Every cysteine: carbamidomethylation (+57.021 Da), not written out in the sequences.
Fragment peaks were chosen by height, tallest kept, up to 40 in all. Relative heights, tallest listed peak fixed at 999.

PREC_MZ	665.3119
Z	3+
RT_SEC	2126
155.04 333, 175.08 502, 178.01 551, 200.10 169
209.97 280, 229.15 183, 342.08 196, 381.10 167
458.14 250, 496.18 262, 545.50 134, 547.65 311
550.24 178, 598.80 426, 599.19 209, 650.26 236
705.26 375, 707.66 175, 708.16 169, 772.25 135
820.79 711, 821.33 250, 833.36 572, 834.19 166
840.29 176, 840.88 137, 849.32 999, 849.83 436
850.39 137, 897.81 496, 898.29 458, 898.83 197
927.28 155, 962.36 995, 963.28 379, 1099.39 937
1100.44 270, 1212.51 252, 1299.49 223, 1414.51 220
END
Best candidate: AKPGPEDSLHEQCSPWR, firm
Modified residues: only the fixed ones; Theoretical neutral mass: 1992.9112 Da; Precursor mass error: +1.3 ppm; Intensity explained: 72%; Bonds covered: 14 of 16; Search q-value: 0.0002; Precursor neutral mass: 1992.914 Da
Fragment ions: y1+ 175.08 | b4++ 178.01 | b2+ 200.10 | y3+ 458.14 | b15+++ 545.50 | y13+++ 547.65 | y8++ 550.24 | y15+++ 599.19 | y10++ 650.26 | y5+ 705.26 | y11++ 707.66 | y12++ 772.25 | y13++ 820.79 | y6+ 833.36 | y6+ isotope 834.19 | y14-H2O++ 840.29 | y14++ 849.32 | y15++ 897.81 | y7+ 962.36 | y7+ isotope 963.28 | y8+ 1099.39 | y8+ isotope 1100.44 | y9+ 1212.51 | y10+ 1299.49 | y11+ 1414.51

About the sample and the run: The sample was digested using trypsin. Ion dissociation was performed by HCD. Expect fragment mass errors of up to 0.5 m/z.